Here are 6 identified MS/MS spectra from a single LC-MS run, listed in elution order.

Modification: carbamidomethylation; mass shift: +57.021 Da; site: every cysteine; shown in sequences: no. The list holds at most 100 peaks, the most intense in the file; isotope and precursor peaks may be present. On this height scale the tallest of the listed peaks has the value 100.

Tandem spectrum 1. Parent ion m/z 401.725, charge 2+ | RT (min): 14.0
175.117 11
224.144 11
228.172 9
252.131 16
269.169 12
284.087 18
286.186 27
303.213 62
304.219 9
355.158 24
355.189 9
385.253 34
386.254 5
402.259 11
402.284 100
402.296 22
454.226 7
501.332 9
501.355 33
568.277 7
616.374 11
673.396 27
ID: EGDVVKR 0.99
Identified fragments: 303.213 -> y2; 385.253 -> y3-NH3; 501.355 -> y4; 286.186 -> y2-NH3; 673.396 -> y6; 284.087 -> b3-H2O; 616.374 -> y5; 175.117 -> y1; 228.172 -> internal-VK; 304.219 -> y2 13C; 386.254 -> y3-NH3 13C

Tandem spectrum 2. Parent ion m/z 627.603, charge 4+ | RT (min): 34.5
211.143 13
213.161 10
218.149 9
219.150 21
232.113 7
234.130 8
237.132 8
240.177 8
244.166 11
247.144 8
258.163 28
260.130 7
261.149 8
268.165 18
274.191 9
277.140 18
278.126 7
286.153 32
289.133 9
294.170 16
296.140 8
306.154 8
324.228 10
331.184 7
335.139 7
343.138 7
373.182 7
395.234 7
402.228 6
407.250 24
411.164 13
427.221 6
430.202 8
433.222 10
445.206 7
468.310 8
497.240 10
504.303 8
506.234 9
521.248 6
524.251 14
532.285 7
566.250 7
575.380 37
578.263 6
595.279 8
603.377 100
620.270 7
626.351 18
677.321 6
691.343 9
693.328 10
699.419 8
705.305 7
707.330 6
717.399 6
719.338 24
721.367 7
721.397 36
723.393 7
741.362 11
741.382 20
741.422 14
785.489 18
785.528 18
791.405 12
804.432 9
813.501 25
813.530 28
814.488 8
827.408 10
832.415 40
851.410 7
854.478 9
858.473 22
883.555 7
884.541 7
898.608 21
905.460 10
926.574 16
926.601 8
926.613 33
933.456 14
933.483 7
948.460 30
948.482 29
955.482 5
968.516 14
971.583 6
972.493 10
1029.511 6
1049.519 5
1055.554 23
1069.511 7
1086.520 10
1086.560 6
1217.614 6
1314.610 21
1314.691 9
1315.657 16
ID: HRIPVPILPGLPMNNHGNYIVR 0.99
Identified fragments: 603.377 -> b5; 575.380 -> a5; 721.397 -> y6; 813.501 -> b7; 407.250 -> b3; 858.473 -> y7; 898.608 -> a8; 268.165 -> internal-LPG; 277.140 -> b2-NH3; 294.170 -> b2; 791.405 -> y14^2; 972.493 -> y8; 324.228 -> internal-PIL; 274.191 -> y2; 926.601 -> b8; 504.303 -> b4; 335.139 -> internal-GNY; 1069.511 -> y9-NH3; 1086.560 -> y9; 1217.614 -> y10; 955.482 -> y8-NH3

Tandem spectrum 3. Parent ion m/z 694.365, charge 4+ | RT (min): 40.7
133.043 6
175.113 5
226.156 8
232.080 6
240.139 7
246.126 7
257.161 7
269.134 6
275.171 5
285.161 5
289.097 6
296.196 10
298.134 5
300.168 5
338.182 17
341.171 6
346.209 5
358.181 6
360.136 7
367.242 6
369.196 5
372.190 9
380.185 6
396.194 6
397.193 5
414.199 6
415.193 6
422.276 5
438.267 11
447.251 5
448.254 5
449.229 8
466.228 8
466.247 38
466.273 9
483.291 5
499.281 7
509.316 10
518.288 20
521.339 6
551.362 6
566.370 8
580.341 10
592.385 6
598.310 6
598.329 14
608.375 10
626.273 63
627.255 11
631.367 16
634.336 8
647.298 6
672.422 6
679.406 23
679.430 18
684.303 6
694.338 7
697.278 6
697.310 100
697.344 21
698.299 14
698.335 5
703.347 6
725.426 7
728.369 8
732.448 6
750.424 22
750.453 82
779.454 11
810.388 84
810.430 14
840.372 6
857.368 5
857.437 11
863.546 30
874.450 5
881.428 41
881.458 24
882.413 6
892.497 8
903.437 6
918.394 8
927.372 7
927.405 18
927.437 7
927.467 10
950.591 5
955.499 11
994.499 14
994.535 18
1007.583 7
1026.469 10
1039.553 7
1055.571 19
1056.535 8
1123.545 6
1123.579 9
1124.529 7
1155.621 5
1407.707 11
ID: SPKPVVAAISGSCLGGGLELAIACQYR 0.99
Identified fragments: 697.310 -> y5; 810.388 -> y6; 750.453 -> b8; 626.273 -> y4; 881.428 -> y7; 466.247 -> y3; 863.546 -> b9; 679.406 -> b7; 338.182 -> y2; 994.499 -> y8; 1407.707 -> y13; 608.375 -> b6; 296.196 -> internal-PVV; 509.316 -> b5; 226.156 -> internal-PK; 360.136 -> internal-ACQ; 1039.553 -> b22^2; 1007.583 -> b11; 1123.545 -> y9; 289.097 -> internal-CQ; 732.448 -> b8-H2O; 133.043 -> imm(C(cam)); 592.385 -> internal-PKPVVA; 422.276 -> internal-PKPV

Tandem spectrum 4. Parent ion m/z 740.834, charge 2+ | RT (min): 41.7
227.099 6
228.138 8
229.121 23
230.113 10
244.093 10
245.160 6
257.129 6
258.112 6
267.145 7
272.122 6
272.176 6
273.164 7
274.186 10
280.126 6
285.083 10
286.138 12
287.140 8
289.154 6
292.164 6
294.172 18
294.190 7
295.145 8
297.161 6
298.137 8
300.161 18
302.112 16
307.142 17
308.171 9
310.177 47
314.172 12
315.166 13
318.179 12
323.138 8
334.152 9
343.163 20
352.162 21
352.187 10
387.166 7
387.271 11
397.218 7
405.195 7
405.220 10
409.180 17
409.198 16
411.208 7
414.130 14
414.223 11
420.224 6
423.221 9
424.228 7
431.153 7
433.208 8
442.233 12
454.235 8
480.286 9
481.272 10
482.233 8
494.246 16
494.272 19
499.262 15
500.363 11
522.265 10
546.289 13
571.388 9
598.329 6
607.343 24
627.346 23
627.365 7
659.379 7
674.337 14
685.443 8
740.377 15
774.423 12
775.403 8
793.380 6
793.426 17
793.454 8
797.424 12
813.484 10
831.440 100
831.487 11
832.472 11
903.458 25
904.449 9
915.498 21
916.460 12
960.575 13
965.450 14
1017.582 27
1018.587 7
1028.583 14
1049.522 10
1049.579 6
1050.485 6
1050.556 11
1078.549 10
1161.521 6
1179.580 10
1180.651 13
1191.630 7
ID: WDEFEDLLEER 0.90
Identified fragments: 903.458 -> y7; 302.112 -> b2; 546.289 -> y4; 1179.580 -> y9; 433.208 -> y3; 659.379 -> y5; 431.153 -> b3; 1161.521 -> y9-H2O
Likely also present: GHLDNISNNLLIGAINIENGK (3+, m/z 740.39): 308.171 -> b3; 318.179 -> y3; 915.498 -> y9; 965.450 -> b9; 1028.583 -> y10

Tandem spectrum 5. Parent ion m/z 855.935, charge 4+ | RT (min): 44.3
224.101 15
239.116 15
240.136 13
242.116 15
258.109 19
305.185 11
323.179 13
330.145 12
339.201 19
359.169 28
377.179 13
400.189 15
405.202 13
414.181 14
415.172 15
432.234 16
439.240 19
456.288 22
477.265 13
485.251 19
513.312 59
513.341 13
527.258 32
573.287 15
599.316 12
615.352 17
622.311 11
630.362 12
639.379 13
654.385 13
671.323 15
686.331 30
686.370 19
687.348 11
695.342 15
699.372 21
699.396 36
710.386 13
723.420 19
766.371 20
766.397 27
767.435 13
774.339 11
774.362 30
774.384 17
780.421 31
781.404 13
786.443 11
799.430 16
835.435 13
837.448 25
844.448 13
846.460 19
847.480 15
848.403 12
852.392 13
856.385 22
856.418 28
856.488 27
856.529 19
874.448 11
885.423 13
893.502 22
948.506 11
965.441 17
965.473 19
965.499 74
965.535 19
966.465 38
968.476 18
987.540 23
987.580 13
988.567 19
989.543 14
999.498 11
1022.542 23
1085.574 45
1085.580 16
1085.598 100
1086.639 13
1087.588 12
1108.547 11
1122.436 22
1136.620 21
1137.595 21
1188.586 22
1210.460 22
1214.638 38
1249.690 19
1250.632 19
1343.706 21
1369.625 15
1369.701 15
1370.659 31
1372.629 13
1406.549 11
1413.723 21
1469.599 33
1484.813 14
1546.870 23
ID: LPGCVPAAAQPGSYPALSAQAAQEPAAFWGPLAR 0.90
Identified fragments: 1085.598 -> y10; 965.499 -> b10; 513.312 -> y5; 1214.638 -> y11; 699.396 -> y6; 527.258 -> b5; 766.397 -> b8; 1188.586 -> b13-H2O; 456.288 -> y4; 1413.723 -> y13; 339.201 -> internal-VPAA; 846.460 -> y7; 695.342 -> b7; 414.181 -> internal-PGCV; 599.316 -> y11-NH3^2

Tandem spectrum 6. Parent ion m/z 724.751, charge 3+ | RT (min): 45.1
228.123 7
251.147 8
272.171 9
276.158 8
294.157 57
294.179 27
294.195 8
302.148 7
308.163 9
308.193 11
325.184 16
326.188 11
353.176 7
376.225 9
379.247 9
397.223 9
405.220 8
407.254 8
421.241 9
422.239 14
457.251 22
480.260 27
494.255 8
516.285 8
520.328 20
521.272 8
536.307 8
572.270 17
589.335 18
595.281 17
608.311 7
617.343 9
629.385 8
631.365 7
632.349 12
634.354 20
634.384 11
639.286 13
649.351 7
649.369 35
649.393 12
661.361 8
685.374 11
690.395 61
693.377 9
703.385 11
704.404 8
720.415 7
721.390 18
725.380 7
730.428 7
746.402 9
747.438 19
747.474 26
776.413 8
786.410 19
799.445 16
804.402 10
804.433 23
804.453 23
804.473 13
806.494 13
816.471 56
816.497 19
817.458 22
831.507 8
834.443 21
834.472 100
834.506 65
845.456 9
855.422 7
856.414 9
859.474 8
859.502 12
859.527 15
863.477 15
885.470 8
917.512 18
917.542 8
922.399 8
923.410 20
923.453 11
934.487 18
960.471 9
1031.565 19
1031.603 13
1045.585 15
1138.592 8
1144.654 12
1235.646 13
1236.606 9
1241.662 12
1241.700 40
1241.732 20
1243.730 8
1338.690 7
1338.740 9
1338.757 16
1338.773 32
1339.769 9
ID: VGHILNLSPPLNLNPLWFK 0.99
Identified fragments: 834.472 -> b8; 690.395 -> y5; 294.157 -> b3; 816.471 -> b8-H2O; 1241.700 -> y10; 649.369 -> internal-PPLNLN; 480.260 -> y3; 294.179 -> y2; 804.433 -> y6; 817.458 -> b8-NH3; 520.328 -> b5; 634.354 -> b6; 1031.565 -> y8; 747.438 -> b7; 917.512 -> y7; 1338.757 -> y11; 325.184 -> internal-PLN; 422.239 -> internal-PPLN; 1144.654 -> y9; 1339.769 -> y11 13C; 617.343 -> b6-NH3; 397.223 -> internal-PLW; 516.285 -> y8^2; 704.404 -> y12-H2O^2; 661.361 -> y11-NH3^2; 730.428 -> b7-NH3

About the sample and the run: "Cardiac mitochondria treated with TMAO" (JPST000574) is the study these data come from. The analysed material came from Mus musculus. Cardiac mitochondrial fractions; SDS-PAGE lanes cut into 7 sections, in-gel trypsin digestion; nano-LC (ChromeXP C18 chip, trap and elute, 40 min gradient) coupled to TripleTOF 5600+ via nano-ESI, duplicate injections. Conditions of this sample: run type: fraction series; material: cardiac mitochondria; extract: SDS-PAGE in-gel tryptic digest. The protein sample was treated with trypsin for digestion. Instrument = TripleTOF 5600.